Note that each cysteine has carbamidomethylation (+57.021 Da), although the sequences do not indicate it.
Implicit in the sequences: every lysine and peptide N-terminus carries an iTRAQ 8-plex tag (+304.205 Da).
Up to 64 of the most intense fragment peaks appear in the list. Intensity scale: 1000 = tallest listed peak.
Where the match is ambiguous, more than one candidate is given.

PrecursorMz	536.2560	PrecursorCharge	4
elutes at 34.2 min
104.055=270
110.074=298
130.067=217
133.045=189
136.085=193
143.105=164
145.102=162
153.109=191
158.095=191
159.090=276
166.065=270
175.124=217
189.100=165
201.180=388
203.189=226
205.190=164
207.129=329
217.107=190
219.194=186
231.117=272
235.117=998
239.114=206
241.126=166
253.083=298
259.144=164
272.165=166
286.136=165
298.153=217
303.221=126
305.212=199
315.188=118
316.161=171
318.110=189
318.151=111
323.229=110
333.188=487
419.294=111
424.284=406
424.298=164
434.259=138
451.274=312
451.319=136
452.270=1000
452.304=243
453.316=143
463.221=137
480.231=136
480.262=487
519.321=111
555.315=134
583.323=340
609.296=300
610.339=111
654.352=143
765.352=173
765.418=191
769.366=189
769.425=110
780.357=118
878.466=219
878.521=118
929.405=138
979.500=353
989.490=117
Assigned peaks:
- 333.188: y3+
- 480.262: y4+
- 609.296: y5+
- 878.466: y8+
- 979.500: y9+
- 780.357: y14++
- 452.270: b1+
- 583.323: b2+
- 654.352: b3+
- 769.366: b4+
- 929.405: b5+
- 158.095: y1-NH3+
- 259.144: y2-NH3+
- 316.161: y3-NH3+
- 463.221: y4-NH3+
- 424.284: a1+
- 555.315: a2+
- 286.136: internal GVE
- 318.110: internal MAD
- 104.055: M immonium
- 110.074: H immonium
- 305.212: tag ion
Interpretation: FMADCPHTIGVEFGTR
ID confidence: very likely
Modified residues: only the fixed ones; Molecular formula: C87[13C]7H144N25[15N]O27S2; Calculated monoisotopic mass: 2141.0341 Da; Mass error: -18.3 ppm; Cleavages seen: 10 of 15; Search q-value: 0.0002; Organism: Rattus norvegicus

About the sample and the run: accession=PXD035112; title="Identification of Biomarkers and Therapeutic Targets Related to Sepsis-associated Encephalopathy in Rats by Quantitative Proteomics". The sample originates from Rattus norvegicus. The sample: strain: Sprague-Dawley; material: whole brain tissue; time: 24 h after surgery; mixed groups: cecal ligation and puncture sepsis and sham surgery. Cleaved with trypsin. Spectra were acquired on TripleTOF 5600.